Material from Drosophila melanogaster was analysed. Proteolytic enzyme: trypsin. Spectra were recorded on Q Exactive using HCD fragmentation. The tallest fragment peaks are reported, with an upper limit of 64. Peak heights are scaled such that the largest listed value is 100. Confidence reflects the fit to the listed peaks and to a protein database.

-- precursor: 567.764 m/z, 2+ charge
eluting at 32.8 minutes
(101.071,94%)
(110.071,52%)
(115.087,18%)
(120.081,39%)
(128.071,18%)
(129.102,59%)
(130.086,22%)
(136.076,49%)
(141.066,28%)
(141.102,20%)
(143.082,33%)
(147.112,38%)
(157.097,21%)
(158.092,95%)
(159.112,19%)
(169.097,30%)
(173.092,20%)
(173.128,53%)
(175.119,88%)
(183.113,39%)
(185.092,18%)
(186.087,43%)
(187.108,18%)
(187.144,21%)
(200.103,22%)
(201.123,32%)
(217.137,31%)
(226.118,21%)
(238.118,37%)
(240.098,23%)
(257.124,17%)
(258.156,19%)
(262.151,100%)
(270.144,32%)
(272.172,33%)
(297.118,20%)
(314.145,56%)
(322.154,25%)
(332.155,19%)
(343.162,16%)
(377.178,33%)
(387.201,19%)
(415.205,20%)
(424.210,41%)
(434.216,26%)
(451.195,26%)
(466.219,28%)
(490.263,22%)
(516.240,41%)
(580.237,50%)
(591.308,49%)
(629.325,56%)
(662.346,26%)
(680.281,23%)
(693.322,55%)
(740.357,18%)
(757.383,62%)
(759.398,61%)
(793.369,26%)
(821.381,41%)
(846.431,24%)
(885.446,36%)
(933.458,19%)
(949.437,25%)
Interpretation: NAQQLEEM[Oxidation]R (confidence 99%)
Elemental formula: C44H75N15O18S; Bond coverage: 7 of 8; Neutral mass: 1133.513 Da
What each peak is:
a_2 158.092
imm. Q 101.071
y_1 175.119
y_6-CH4SO 757.383
b_3 314.145
y_5-CH4SO 629.325
y_5 693.322
y_4 580.237
b_2 186.087
y_6 821.381
y_4-CH4SO 516.240
y_7-CH4SO 885.446
y_7-H2O^2 466.219
y_3 451.195
y_2 322.154
y_7 949.437
b_3-NH3 297.118
y_2-CH4SO 258.156
y_3-CH4SO 387.201